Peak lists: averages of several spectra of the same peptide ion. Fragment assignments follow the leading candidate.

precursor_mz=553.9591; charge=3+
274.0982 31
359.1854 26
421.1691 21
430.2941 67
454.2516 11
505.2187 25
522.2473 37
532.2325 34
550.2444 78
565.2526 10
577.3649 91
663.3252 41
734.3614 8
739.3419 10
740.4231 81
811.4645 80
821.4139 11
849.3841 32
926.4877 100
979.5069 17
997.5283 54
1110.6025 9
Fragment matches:
430.2941,y4
577.3649,y5
740.4231,y6
811.4645,y7
926.4877,y8
997.5283,y9
1110.6025,y10
274.0982,b3
550.2444,b5
663.3252,b6
734.3614,b7
849.3841,b8
979.5069,y9-H2O
532.2325,b5-H2O
522.2473,a5
421.1691,ADAY internal
Possible identities:
* TGDLYIADAYFGLLK	secure, 99%
Matched intensity: 89%
Bond coverage: 8 of 14
Stretches of unproven order: T1-D3, L4-Y5, G12-K15

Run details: organism=Zea mays. Fragmentation method: CID.